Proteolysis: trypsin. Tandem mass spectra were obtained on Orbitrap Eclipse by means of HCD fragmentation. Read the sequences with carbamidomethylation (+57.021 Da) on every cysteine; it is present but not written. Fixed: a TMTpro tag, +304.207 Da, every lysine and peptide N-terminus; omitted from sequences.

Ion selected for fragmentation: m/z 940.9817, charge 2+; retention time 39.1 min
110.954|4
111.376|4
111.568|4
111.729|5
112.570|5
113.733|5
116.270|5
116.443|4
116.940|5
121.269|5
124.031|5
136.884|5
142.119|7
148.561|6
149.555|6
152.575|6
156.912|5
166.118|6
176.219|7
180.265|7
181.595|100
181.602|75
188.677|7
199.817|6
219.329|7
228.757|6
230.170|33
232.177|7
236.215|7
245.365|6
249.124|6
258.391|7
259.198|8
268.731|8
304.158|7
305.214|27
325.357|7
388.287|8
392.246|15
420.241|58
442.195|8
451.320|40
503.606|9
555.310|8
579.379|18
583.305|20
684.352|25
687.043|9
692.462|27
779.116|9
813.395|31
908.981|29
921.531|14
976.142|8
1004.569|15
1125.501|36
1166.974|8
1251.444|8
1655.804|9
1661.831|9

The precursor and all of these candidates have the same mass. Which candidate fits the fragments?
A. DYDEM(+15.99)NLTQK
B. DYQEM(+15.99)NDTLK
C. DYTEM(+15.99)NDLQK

The answer is C. b and y ions with a match: 4 for A, 3 for B and 8 for C.

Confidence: 99%
Assignments: 305.21 cleaved tag, 392.25 a1, 420.24 b1, 451.32 y1, 555.31 a2, 579.38 y2, 583.31 b2, 684.35 b3, 692.46 y3, 813.40 b4, 908.98 precursor-CH4SO 2+, 921.53 y5, 1004.57 y6-CH4SO, 1125.50 b7-CH4SO